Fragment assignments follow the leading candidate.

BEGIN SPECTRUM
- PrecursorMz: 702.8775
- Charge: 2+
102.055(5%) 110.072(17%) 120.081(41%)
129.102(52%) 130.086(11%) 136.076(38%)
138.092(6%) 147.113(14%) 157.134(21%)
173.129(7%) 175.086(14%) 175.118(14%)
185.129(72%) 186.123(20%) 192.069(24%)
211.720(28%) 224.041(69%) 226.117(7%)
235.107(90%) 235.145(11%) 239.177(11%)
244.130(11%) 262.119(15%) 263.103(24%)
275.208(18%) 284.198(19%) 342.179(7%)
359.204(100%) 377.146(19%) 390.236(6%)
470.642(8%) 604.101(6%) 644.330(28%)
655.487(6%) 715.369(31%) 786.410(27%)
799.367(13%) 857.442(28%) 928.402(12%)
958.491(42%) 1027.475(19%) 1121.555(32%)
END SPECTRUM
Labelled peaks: 175.118 -> y_1 +R | 359.204 -> y_3 +PS | 644.330 -> y_6 +GID | 715.369 -> y_7 +A | 786.410 -> y_8 +A | 857.442 -> y_9 +A | 958.491 -> y_10 +T | 1121.555 -> y_11 +Y | 185.129 -> b_2 +LA | 284.198 -> b_3 +V | 342.179 -> y_3-NH3 | 157.134 -> a_2 | 226.117 -> int TAA-H2O | 244.130 -> int TAA | 136.076 -> immonium Y
Proposed sequence: LAVYTAAAGIDPSR
Estimated confidence: 0.99
Share of listed intensity explained: 46% | Bond coverage: 9 of 13 | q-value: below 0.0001 | Neutral mass: 1403.740 Da | Residues whose order the peaks leave open: L1-A2, G9-D11, P12-S13

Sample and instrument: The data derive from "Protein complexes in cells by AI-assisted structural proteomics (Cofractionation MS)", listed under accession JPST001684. organism=Bacillus subtilis subsp. subtilis str. 168. Conditions of this sample: strain: 168. The proteins were cleaved with trypsin. Instrument | Q Exactive.